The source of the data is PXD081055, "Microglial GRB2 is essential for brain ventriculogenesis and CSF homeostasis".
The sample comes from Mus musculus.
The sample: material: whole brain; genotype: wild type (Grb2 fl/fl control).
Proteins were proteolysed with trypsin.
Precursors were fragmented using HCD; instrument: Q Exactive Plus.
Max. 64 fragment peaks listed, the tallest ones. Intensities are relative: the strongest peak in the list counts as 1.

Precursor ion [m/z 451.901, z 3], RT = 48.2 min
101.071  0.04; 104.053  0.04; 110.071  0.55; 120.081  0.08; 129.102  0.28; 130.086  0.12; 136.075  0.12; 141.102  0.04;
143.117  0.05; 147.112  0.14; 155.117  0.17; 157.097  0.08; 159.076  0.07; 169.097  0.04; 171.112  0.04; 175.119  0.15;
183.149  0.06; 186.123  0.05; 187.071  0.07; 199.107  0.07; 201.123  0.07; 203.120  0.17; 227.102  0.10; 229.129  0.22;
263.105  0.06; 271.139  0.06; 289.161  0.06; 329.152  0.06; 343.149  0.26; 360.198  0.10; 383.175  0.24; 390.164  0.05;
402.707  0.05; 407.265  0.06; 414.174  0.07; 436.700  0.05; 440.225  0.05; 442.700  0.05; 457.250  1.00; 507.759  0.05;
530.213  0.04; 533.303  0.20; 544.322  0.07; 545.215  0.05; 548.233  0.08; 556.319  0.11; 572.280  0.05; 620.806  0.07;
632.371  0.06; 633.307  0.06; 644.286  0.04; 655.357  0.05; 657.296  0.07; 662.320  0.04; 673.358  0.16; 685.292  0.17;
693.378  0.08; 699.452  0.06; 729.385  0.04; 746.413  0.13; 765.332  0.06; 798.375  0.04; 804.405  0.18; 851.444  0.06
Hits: {"LPEYSAHVPAGGR": 0.99}
Modified residues: none; Molecular formula: C60H92N18O18; Explained intensity: 43%; Cleavages seen: 10 of 12
Ions assigned: 175.119 is y1 | 289.161 is y3 | 360.198 is y4 | 457.250 is y5 | 229.129 is y5(2+) | 556.319 is y6 | 693.378 is y7 | 851.444 is y9 | 507.759 is y10(2+) | 572.280 is y11(2+) | 620.806 is y12(2+) | 798.375 is b7 | 440.225 is y5-NH3 | 183.149 is a2 | 390.164 is int(PEY) | 548.233 is int(PEYSA) | 685.292 is int(PEYSAH) | 110.071 is immonium H | 136.075 is immonium Y
Looks chimeric with: VMEHFIK/2 at m/z 452.24, with 147.112 is y1 | 407.265 is y3 | 544.322 is y4 | 644.286 is b5 | 804.405 is y6